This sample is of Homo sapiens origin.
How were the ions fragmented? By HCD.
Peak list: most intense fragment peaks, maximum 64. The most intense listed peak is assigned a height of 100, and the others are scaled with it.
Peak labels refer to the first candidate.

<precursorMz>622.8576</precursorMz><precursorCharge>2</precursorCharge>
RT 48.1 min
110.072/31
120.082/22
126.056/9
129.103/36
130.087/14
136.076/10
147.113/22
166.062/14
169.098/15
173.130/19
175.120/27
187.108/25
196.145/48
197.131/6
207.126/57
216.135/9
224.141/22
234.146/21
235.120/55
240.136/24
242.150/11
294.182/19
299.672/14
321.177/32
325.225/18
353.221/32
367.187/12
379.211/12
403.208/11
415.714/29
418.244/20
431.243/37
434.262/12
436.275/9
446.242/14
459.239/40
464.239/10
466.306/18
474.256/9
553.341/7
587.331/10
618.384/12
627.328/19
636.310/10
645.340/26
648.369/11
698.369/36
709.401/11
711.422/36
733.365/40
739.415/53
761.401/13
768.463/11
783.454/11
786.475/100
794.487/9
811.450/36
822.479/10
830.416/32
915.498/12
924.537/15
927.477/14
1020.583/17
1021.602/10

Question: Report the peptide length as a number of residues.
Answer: It has 12 residues.

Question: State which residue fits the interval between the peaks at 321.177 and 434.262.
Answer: Spacing 113.085 -> leucine or isoleucine (L/I), residue mass 113.084.

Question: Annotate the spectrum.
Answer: 147.113 y1 +K, 234.146 y2 +S, 321.177 y3 +S, 434.262 y4 +I, 618.384 y6 +AL, 786.475 y8 +PA, 1020.583 y10 +PH, 459.239 b4, 627.328 b6 +PA, 698.369 b7 +A, 811.450 b8 +L, 924.537 b9 +I, 129.103 y1-H2O, 130.087 y1-NH3, 216.135 y2-H2O, 768.463 y8-H2O, 197.131 a2, 294.182 a3, 431.243 a4, 783.454 a8, 240.136 internal PAA, 353.221 internal PAAL, 403.208 internal PHPA, 466.306 internal PAALI, 587.331 internal PHPAAL, 110.072 imm H

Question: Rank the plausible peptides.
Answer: [-17.0265]-QLPHPAALISSK, 0.99

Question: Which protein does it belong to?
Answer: TBC1 domain family member 25 (TBC1D25, Q3MII6), residues 526 to 537.

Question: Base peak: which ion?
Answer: For m/z 786.475, the assignment is y8: the last 8 residues (PAALISSK), charge 1+.

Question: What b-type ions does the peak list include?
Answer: b4, b6, b7, b8 and b9.

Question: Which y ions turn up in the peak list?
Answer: y1, y2, y3, y4, y6, y8 and y10.